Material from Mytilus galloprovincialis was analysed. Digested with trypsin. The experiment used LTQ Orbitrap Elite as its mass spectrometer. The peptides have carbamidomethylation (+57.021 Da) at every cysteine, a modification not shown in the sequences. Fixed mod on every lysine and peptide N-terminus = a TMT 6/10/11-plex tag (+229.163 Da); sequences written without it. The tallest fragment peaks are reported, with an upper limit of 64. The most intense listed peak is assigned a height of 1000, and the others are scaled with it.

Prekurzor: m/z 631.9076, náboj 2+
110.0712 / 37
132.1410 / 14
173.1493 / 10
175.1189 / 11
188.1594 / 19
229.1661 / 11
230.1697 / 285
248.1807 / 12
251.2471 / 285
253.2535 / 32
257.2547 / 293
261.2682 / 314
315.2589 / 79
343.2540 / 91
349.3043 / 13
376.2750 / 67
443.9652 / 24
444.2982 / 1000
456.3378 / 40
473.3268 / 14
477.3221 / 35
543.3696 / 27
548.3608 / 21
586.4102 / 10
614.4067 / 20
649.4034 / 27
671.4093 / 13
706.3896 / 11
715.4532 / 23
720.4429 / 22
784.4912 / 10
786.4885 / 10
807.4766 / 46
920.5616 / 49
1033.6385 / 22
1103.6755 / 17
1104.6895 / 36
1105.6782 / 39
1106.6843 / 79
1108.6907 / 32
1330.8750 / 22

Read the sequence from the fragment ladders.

The 2+ precursor ion, m/z 631.9076, has neutral mass 1261.801 Da.

y ions: C-terminus first, starting mass water plus a proton (19.018):
y1 376.2750: +357.2572 = K(+229.16)
y2 477.3221: +101.0471 = T
y3 548.3608: +71.0387 = A
y4 649.4034: +101.0426 = T
y5 720.4429: +71.0395 = A
y6 807.4766: +87.0337 = S
y7 920.5616: +113.0850 = L/I
Last y ion to MH+: 342.25 = L/I with the terminal +229.16

b ions read from the N-terminal end; the starting point is a proton (1.007):
b1 343.2540: +342.2467 = L/I with the terminal +229.16
b2 456.3378: +113.0838 = L/I
b3 543.3696: +87.0318 = S
b4 614.4067: +71.0371 = A
b5 715.4532: +101.0465 = T
b6 786.4885: +71.0353 = A
What remains between the final b ion and the whole peptide (MH+, less water)? 458.31 = a mass that would fit K(+229.16) + T

Match: IISATATK, calculated mass 1261.801 Da. Note that the steps do not separate L from I.

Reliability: almost certain
Peak annotations:
m/z 230.1697: cleaved tag
m/z 315.2589: a1
m/z 343.2540: b1
m/z 376.2750: y1
m/z 456.3378: b2
m/z 477.3221: y2
m/z 543.3696: b3
m/z 548.3608: y3
m/z 586.4102: a4
m/z 614.4067: b4
m/z 649.4034: y4
m/z 715.4532: b5
m/z 720.4429: y5
m/z 786.4885: b6
m/z 807.4766: y6
m/z 920.5616: y7